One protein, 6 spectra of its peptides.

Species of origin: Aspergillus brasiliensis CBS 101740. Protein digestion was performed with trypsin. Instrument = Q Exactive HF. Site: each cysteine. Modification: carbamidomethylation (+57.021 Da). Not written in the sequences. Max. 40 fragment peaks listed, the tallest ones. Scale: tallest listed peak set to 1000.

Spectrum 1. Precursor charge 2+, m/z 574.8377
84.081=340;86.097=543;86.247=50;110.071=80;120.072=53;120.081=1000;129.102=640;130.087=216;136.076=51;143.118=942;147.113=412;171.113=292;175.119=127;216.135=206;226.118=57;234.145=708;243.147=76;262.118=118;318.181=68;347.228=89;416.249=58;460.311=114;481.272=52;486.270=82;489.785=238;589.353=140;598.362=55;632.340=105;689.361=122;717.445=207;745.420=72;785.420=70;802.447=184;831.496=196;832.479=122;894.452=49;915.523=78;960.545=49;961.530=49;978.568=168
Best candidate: GLFNKELISK (confidence 0.99)
Explained peaks:
ion	m/z
immonium K-17	84.081
immonium L/I	86.097
immonium F	120.081
y1-18	129.102
y1-17	130.087
a2	143.118
y1	147.113
b2	171.113
y2-18	216.135
y2	234.145
internal-NK	243.147
internal-FN	262.118
b3	318.181
y3	347.228
y7(2+)	416.249
y4	460.311
y8-17(2+)	481.272
y8(2+)	489.785
y5	589.353
b6	689.361
y6	717.445
b7-17	785.420
b7	802.447
y7	831.496
b8	915.523
y8-18	960.545
y8-17	961.530
y8	978.568

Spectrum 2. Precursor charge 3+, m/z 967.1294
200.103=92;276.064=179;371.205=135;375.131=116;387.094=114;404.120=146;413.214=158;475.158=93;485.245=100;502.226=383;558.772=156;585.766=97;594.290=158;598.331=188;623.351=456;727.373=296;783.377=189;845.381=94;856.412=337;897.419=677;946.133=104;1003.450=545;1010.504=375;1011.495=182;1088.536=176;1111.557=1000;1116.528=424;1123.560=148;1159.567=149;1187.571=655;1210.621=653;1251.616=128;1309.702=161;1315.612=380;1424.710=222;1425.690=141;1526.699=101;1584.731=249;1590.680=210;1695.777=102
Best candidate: RVDNLEEM[Oxidation]LAQCDVVTINCPLHEK (confidence 0.99)
Explained peaks:
ion	m/z
internal-AQ	200.103
internal-CD	276.064
b3	371.205
internal-CDV	375.131
internal-QCD	404.120
y3	413.214
internal-AQCD	475.158
b4	485.245
b8(2+)	502.226
b9(2+)	558.772
b10-17(2+)	585.766
b10(2+)	594.290
b5	598.331
y5	623.351
b6	727.373
y6	783.377
b14(2+)	845.381
b7	856.412
y7	897.419
b8	1003.450
y8	1010.504
a9	1088.536
y9	1111.557
b9	1116.528
b10	1187.571
y10	1210.621
y11	1309.702
b11	1315.612
y12	1424.710
y13	1584.731
b13	1590.680
y14-17	1695.777

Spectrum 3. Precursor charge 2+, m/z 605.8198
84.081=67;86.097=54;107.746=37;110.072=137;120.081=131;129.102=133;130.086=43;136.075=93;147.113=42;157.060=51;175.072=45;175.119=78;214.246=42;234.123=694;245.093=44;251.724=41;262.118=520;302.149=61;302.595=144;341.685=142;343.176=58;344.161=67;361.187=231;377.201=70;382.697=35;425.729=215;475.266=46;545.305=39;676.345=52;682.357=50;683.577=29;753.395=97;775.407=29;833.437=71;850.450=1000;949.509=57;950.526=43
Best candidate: NFVPAHEQIR (confidence 0.99)
Explained peaks:
ion	m/z
immonium L/I	86.097
immonium H	110.072
immonium F	120.081
y1	175.119
a2	234.123
b2-17	245.093
b2	262.118
y5(2+)	341.685
b3-18	343.176
b3-17	344.161
b3	361.187
y6(2+)	377.201
y7(2+)	425.729
y8(2+)	475.266
y4	545.305
y5	682.357
y6	753.395
y7-17	833.437
y7	850.450
y8	949.509

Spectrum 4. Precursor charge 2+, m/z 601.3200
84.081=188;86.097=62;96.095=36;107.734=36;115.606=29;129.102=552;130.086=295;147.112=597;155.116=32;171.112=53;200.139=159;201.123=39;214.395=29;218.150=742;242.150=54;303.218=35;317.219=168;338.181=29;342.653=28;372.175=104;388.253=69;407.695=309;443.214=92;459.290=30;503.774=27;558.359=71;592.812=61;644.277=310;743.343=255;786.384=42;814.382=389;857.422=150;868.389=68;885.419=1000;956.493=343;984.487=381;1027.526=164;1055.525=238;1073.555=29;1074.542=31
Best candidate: RGEWDVAAVAK (confidence 0.99)
Explained peaks:
ion	m/z
immonium K-17	84.081
y1-18	129.102
y1-17	130.086
y1	147.112
internal-VA	171.112
y2-18	200.139
y2-17	201.123
y2	218.150
internal-VAA	242.150
y3	317.219
b6(2+)	372.175
y4	388.253
b7(2+)	407.695
b8(2+)	443.214
y5	459.290
y6	558.359
b5	644.277
b6	743.343
a7	786.384
b7	814.382
a8	857.422
b8-17	868.389
b8	885.419
a9	956.493
b9	984.487
y10-18	1027.526
b10	1055.525

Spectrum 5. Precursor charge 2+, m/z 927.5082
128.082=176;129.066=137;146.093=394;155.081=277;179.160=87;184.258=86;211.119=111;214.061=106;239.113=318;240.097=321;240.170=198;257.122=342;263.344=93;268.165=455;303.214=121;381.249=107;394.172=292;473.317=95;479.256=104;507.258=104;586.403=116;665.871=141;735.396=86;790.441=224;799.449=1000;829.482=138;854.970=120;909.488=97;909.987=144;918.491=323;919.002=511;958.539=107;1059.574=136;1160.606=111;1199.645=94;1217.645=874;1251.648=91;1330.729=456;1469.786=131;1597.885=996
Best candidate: QQPGLLGTTENELGLRK (confidence 0.99)
Explained peaks:
ion	m/z
internal-PG	155.081
b2-18	239.113
b2-17	240.097
b2	257.122
internal-PGL	268.165
y2	303.214
internal-PGLL	381.249
b4-17	394.172
y4	473.317
b5-17	507.258
y5	586.403
y12(2+)	665.871
y15-18(2+)	790.441
y15(2+)	799.449
y7	829.482
y16-17(2+)	854.970
prec-18(2+)	918.491
prec-17(2+)	919.002
y8	958.539
y9	1059.574
y10	1160.606
y11-18	1199.645
y11	1217.645
y12	1330.729
y15	1597.885

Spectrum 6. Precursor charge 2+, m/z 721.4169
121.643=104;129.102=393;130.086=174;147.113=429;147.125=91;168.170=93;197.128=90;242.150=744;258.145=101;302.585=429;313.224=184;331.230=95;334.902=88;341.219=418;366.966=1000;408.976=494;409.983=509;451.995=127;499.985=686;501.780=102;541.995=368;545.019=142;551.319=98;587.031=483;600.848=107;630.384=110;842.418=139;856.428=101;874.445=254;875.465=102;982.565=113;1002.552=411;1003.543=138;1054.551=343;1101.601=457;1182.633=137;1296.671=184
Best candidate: GAIVVKEDVAEAIK (confidence 0.99)
Explained peaks:
ion	m/z
y1-18	129.102
y1-17	130.086
y1	147.113
b3	242.150
y3-18	313.224
y3	331.230
b4	341.219
y9(2+)	501.780
y10(2+)	551.319
y11(2+)	600.848
y6	630.384
y8-18	856.428
y8	874.445
b10	982.565
y9	1002.552
y10	1101.601
b12	1182.633

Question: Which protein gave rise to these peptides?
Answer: Formate dehydrogenase (ASPBRDRAFT_132104, A0A1L9UBY3).

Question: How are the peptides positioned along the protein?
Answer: QQPGLLGTTENELGLRK (71-87), NFVPAHEQIR (192-201), RGEWDVAAVAK (202-212), RVDNLEEMLAQCDVVTINCPLHEK (266-289), GLFNKELISK (292-301), GAIVVKEDVAEAIK (314-327).

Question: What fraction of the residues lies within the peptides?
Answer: Sequence coverage: 86/419 residues, 21%.